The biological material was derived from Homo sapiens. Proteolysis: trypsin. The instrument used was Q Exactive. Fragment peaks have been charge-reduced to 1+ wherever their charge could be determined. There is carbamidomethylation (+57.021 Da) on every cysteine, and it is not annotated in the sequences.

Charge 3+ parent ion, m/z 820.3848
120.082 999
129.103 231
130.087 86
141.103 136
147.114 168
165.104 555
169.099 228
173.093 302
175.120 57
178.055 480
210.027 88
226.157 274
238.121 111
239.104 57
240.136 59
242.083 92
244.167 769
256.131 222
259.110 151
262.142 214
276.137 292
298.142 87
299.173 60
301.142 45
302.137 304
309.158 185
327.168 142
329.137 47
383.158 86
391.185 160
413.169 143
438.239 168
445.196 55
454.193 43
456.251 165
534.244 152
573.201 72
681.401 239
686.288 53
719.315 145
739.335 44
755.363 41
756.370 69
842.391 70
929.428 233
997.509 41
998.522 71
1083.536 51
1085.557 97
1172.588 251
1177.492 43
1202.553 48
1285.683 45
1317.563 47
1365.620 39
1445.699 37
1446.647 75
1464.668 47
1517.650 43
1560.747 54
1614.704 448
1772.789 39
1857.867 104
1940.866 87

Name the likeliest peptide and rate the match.
FQPASAPAEDCISSSTEPKPDPK [very strong]

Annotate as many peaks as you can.
m/z 147.114: y1
m/z 244.167: y2
m/z 456.251: y4
m/z 681.401: y6
m/z 998.522: y9
m/z 1085.557: y10
m/z 1172.588: y11
m/z 1285.683: y12
m/z 1445.699: y13
m/z 1560.747: y14
m/z 1857.867: y17
m/z 276.137: b2
m/z 129.103: y1-H2O
m/z 130.087: y1-NH3
m/z 226.157: y2-H2O
m/z 438.239: y4-H2O
m/z 259.110: b2-NH3
m/z 238.121: int PAS-H2O
m/z 240.136: int APA
m/z 256.131: int PAS
m/z 298.142: int PAE
m/z 327.168: int PASA
m/z 413.169: int PAED
m/z 573.201: int PAEDC
m/z 686.288: int PAEDCI
m/z 120.082: Imm-F

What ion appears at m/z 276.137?
Assignment for m/z 276.137: b2, i.e. the first 2 residues (FQ), charge 1+.

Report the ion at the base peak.
The ion Imm-F gives the peak at m/z 120.082; it corresponds to the immonium ion of phenylalanine.

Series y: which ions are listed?
y1, y2, y4, y6, y9, y10, y11, y12, y13, y14 and y17.